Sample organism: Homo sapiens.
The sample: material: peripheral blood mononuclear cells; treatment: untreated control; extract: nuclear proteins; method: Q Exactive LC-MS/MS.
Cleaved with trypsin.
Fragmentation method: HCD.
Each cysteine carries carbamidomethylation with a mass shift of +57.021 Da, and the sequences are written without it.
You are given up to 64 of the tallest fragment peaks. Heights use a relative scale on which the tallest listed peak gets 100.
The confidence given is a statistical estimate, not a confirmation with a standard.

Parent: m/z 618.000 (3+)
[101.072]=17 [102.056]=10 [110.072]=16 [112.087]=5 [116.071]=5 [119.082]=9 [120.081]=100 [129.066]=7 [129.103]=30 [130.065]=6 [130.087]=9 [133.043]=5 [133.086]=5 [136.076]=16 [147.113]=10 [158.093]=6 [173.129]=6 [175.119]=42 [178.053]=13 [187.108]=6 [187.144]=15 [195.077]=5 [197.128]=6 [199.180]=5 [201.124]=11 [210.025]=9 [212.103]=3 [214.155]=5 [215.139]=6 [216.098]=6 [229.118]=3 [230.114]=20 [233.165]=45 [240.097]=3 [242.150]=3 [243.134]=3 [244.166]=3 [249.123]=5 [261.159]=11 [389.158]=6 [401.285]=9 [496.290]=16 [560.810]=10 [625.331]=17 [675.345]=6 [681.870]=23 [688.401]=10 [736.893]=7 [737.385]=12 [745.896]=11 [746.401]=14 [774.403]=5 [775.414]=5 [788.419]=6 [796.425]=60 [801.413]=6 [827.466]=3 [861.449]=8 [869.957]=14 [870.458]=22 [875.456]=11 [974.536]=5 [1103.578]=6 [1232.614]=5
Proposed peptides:
1. IFTQLEEFRASELLR, 90%
Modifications: none | Share of listed intensity explained: 68% | Bond coverage: 10 of 14 | Protein: RNA helicase aquarius (AQR, O60306) | Protein's organism: Homo sapiens | Measured neutral mass: 1850.978 Da | Order not fixed by the main ion series: F8-R9, A10-E12
Marked peaks: y1 +R 175.119, y3 +LL 401.285, y6 +ASE 688.401, y8(2+) +FR 496.290, y9(2+) +E 560.810, y10(2+) +E 625.331, y11(2+) +L 681.870, y12(2+) +Q 745.896, y13(2+) +T 796.425, y14(2+) +F 869.957, b2 +IF 261.159, b7 861.449, y1-NH3 158.093, y7-NH3 827.466, y8-NH3 974.536, y9-NH3 1103.578, y10-NH3 1232.614, y12-H2O(2+) 736.893, y12-NH3(2+) 737.385, b13-NH3(2+) 774.403, a2 233.165, int TQ-H2O 212.103, int QL-CO 214.155, int LE-CO 215.139, int TQ 230.114, int QL 242.150, int LE 243.134, int FT 249.123, Imm-Q 101.072, Imm-E 102.056, Imm-R-NH3 112.087, Imm-F 120.081, y12(2+) isotope 746.401, y14(2+) isotope 870.458